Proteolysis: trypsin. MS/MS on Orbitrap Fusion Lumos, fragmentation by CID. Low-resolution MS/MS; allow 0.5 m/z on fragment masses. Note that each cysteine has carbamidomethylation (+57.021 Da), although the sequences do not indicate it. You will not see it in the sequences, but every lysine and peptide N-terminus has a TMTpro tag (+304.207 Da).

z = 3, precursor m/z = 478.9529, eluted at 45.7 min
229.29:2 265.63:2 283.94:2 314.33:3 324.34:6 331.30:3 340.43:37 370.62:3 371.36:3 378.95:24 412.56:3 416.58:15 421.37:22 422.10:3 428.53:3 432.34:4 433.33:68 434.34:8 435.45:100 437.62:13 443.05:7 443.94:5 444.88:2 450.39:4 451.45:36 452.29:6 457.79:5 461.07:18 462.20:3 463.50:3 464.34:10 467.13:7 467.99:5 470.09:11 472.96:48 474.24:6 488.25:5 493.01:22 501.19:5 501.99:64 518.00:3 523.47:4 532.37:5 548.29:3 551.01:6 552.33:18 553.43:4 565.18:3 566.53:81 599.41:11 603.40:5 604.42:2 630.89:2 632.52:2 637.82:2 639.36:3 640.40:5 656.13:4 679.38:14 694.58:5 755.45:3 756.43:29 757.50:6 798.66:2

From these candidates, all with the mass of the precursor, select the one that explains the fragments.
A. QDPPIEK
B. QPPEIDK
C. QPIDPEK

B, peptide QPPEIDK.

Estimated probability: 95%
Ions assigned: y1 at 451.45 | y2 at 566.53 | y3 at 679.38 | y3++ at 340.43 | y6++ at 501.99 | b1 at 433.33 | b4 at 756.43 | b4++ at 378.95 | b5++ at 435.45 | a3 at 599.41 | b6++ or y6-H2O++ at 493.01 | precursor-H2O+++ at 472.96 | y1 M+1 at 452.29 | b4 M+1 at 757.50